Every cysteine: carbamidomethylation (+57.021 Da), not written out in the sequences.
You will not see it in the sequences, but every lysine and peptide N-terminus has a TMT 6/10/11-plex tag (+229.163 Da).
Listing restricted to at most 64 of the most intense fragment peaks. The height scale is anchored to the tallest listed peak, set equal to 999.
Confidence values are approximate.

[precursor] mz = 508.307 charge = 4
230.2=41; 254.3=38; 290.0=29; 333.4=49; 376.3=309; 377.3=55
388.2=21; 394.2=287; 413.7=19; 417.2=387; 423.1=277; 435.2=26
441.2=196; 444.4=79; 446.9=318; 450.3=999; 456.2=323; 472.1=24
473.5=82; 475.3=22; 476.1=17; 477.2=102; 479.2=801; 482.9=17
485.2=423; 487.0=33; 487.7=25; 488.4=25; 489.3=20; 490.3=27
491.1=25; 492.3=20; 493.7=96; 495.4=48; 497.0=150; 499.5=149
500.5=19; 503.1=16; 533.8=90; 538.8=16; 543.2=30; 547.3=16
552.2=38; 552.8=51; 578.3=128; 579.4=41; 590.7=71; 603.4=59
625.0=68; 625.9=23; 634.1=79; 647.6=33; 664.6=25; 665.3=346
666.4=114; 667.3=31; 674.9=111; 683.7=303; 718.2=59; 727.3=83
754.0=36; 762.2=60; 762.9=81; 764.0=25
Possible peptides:
- VKEHINSVSAMK | 0.99
Mods: only the fixed ones; Elemental formula: C81[13C]12H159N20[15N]3O24S; Calculated mass: 2029.1963 Da; Share of listed intensity explained: 39%; Bonds covered: 8 of 11; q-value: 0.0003; Neutral mass: 2029.199 Da; Stretches of unproven order: V1-H4
Ions assigned:
376.3: y1+
578.3: y3+
665.3: y4+
477.2: b4++
533.8: b5++
394.2: b6+++
423.1: b7+++
683.7: b8++
456.2: b8+++
727.3: b9++
485.2: b9+++
762.9: b10++
377.3: y1+ isotope
579.4: y3+ isotope
666.4: y4+ isotope

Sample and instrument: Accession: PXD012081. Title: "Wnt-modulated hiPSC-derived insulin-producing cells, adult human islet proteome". Source species: Homo sapiens. Conditions of this sample: run type: fraction series; material: hiPSC-derived pancreatic endocrine cells and adult pancreatic islets (mixed in TMT pool); extract: basic pH reversed-phase peptide fraction. The digestion used trypsin. These are CID spectra acquired on Orbitrap Fusion. Fragment m/z values are accurate only to about 0.5.